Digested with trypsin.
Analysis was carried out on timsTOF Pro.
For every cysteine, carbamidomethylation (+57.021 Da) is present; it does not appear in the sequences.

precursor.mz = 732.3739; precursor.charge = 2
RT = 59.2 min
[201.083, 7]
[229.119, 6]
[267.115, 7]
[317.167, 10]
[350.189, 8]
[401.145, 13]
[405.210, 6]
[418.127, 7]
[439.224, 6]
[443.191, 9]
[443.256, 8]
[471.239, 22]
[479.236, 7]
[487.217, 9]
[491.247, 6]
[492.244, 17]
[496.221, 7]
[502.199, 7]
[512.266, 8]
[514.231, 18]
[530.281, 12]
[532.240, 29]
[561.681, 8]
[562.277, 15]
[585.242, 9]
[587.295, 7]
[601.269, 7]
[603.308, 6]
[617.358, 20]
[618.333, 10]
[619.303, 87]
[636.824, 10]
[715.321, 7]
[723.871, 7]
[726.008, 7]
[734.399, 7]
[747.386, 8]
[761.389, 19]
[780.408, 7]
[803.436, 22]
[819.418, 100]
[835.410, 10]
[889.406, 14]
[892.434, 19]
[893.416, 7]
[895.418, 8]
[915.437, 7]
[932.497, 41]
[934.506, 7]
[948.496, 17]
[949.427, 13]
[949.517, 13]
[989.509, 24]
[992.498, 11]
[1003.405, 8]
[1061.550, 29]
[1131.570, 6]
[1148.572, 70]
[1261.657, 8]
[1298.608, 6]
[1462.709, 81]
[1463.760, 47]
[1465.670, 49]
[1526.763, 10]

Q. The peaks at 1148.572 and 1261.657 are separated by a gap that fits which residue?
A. Difference 113.085, in line with leucine or isoleucine (L/I) (residue mass 113.084).

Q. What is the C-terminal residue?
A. K = lysine.

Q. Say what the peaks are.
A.
491.247  y5+
514.231  b5-H2O+
532.240  b5+
562.277  y6+
619.303  y7+
819.418  y9+
932.497  y10+
1061.550  y11+
1148.572  y12+
1261.657  y13+

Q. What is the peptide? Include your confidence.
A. MALSELSLGAGGETK
Match probability: 99%

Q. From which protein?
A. Thyroxine-binding globulin (LOC113049294, A0A6P6K887, Carassius auratus), residues 70 to 84; number of other genes with the same peptide: 7.